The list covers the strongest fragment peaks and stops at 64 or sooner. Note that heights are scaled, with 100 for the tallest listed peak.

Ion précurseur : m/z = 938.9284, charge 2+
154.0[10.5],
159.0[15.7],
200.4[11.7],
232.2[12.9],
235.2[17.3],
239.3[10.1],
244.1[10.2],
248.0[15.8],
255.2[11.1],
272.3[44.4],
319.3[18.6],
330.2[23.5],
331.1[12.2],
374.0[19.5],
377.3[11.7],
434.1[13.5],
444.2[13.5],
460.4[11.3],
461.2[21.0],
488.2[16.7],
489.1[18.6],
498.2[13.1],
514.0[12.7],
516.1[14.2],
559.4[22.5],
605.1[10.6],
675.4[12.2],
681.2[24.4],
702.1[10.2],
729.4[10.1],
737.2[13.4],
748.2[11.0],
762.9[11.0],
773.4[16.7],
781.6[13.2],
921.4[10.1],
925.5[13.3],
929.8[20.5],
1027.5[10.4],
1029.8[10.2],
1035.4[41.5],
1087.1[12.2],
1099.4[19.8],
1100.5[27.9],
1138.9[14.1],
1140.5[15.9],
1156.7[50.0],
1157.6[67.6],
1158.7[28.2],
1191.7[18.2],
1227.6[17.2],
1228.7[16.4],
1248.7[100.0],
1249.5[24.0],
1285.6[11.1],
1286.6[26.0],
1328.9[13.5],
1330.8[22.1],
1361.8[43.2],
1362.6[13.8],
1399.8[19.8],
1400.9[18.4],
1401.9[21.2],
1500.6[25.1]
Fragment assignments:
159.0 → immonium W
248.0 → b2
255.2 → y2-NH3
272.3 → y2
559.4 → y4
773.4 → y6
929.8 → parent-H2O++
1100.5 → y9
1140.5 → y10-NH3
1157.6 → y10
1158.7 → y10 M+1
1286.6 → y11
1399.8 → y12
1400.9 → y12 M+1
Suggested sequence: SC[Carbamidomethyl]ETLEGPQ[Deamidated]TVDTWPR
Chance of being right: 65%
Alternative assignments: SC[Carbamidomethyl]ETLEGPQTVDTWPR picked at isotope +1, probability 30%
Species: Homo sapiens

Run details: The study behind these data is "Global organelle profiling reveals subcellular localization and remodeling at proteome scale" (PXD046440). Species listed for the study: Homo sapiens and Human coronavirus OC43. The sample: strain: HEK293; material: cells. The proteins underwent trypsin digestion. Data were collected with HCD fragmentation on Orbitrap Fusion Lumos. Fragment tolerance: 0.5 m/z.